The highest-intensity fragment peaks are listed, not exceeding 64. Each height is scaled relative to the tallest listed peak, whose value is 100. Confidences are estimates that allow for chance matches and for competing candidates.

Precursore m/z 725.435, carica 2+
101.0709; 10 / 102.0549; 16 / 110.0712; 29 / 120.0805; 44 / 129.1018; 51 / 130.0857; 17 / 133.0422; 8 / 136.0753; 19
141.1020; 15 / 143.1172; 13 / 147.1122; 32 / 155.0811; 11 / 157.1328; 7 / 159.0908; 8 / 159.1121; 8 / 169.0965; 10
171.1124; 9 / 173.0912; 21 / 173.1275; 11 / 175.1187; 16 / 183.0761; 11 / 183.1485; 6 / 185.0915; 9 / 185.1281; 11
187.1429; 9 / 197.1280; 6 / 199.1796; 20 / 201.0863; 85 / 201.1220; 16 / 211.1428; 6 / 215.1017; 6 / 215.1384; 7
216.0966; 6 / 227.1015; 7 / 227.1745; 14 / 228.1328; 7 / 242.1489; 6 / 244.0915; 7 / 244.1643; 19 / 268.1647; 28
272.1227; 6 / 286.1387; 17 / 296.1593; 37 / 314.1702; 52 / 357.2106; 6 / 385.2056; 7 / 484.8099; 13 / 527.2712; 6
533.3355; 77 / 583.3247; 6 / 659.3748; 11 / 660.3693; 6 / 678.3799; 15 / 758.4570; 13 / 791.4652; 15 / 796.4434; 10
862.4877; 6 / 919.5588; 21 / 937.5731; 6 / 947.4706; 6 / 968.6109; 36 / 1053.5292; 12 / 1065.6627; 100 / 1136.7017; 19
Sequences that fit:
* EAIAPPLLQELKK 0.90
Modified residues: none | Elemental formula: C67H116N16O19 | Share of listed intensity explained: 61% | Source protein: Fatty acid synthase (FASN, P49327) | Organism: Homo sapiens | Residues the ladder does not order: E1-A2, P6-K12
What each peak is: 101.0709 imm(Q), 102.0549 a1, 129.1018 y1-H2O, 130.0857 y1-NH3, 141.1020 int AP-CO, 147.1122 y1, 157.1328 int AI-CO, 169.0965 int AP, 173.0912 a2, 183.0761 b2-H2O, 183.1485 int PL-CO, 185.1281 int AI, 199.1796 int LL-CO, 201.0863 b2, 211.1428 int PL, 227.1745 int LL, 242.1489 int LQ, 296.1593 b3-H2O, 314.1702 b3, 357.2106 a4, 385.2056 b4, 484.8099 y8++, 533.3355 y9++, 678.3799 int PPLLQE, 968.6109 y8, 1065.6627 y9, 1136.7017 y10

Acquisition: Taxon: Homo sapiens. Precursor fragmentation: HCD.